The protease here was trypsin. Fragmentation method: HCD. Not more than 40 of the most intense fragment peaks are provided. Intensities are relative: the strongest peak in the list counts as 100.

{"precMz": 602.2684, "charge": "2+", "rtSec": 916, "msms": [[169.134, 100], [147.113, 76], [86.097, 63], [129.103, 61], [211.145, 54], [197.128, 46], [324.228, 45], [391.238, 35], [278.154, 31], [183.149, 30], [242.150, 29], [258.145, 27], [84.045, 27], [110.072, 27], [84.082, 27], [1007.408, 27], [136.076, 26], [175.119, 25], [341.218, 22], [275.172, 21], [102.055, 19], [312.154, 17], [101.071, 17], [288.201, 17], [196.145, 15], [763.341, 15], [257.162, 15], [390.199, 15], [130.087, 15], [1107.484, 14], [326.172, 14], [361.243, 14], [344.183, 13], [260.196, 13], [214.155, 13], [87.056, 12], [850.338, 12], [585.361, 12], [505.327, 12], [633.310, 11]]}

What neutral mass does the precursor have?
1202.522 Da. Working: subtract the proton mass 1.00728 from the m/z, then multiply by 2.

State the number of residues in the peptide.
10 residues.

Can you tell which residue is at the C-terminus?
Lysine, written K.

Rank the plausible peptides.
PVDEMNQDQK
ID confidence: firm, 99%

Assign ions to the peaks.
[(169.134, "a2"), (147.113, "y1"), (129.103, "y1-18"), (197.128, "b2"), (258.145, "y2-17"), (84.045, "imm E-18"), (84.082, "imm K-17"), (1007.408, "y8"), (275.172, "y2"), (102.055, "imm E"), (312.154, "b3"), (101.071, "imm Q"), (763.341, "y6"), (257.162, "y2-18"), (390.199, "y3"), (130.087, "y1-17"), (87.056, "imm N")]

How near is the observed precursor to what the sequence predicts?
By calculation the m/z is 602.2692, which means an error of -1.2 ppm.

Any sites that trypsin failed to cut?
No, none.

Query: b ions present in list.
b2 and b3.